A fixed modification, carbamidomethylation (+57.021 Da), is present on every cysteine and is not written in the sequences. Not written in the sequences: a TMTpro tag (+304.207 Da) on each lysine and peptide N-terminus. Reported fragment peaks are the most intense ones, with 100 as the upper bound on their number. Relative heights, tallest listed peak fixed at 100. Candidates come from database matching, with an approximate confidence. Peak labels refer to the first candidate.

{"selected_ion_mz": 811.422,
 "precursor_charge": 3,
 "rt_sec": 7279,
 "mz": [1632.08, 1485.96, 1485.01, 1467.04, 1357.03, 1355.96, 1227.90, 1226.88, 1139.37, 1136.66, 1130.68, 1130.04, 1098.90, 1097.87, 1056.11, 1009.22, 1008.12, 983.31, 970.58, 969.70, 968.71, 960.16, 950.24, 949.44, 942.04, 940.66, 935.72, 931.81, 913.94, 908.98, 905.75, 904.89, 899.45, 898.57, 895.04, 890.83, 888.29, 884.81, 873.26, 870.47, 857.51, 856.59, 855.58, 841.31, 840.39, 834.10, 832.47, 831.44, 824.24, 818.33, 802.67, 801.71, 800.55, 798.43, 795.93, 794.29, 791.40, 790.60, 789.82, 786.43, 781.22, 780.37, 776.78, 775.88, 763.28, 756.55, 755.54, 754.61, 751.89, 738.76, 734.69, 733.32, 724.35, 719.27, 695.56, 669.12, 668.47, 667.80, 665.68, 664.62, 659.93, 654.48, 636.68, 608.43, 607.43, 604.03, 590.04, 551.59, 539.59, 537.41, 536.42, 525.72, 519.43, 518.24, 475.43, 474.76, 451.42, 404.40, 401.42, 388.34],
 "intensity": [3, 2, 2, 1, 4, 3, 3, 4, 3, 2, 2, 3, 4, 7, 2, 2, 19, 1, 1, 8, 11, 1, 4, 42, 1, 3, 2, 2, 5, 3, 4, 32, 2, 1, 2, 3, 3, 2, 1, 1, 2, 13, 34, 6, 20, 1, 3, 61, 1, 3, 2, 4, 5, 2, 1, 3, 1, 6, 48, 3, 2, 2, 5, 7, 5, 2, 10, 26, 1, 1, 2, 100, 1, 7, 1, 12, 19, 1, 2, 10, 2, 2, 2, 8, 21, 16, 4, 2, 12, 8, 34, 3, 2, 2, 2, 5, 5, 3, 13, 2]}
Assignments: y4 (536.42); y5 (607.43); y6 (754.61); y7 (855.58); y8 (968.71); y9 (1097.87); y10 (1226.88); y11 (1355.96); b1 (404.40); b3 (664.62); b4^2 (401.42); b6^2 (539.59); b7^2 (604.03); b8^2 (668.47); b9^2 (733.32); b10^2 (789.82); b11^2 (840.39); b13^2 (949.44); b12-H2O^2 (904.89); a3 (636.68); y4 13C (537.41); y5 13C (608.43); b3 13C (665.68); y6 13C (755.54); y7 13C (856.59); y8 13C (969.70); y9 13C (1098.90); y10 13C (1227.90)
Candidates:
  VFLHFEEEEITFAPTYR (99%)
PTMs: only the fixed ones; Elemental formula: C109[13C]7H167N23[15N]2O32; Theoretical neutral mass: 2431.2385 Da; Share of listed intensity explained: 65%; Protein's organism: Homo sapiens; Order taken from the database: F2-L3, F5-E6, P14-R17

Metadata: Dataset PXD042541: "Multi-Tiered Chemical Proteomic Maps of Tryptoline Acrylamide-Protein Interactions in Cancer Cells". The sample comes from Homo sapiens. Enzymatic digestion was performed using trypsin. Fragmentation method: CID. Fragment tolerance: 0.5 m/z.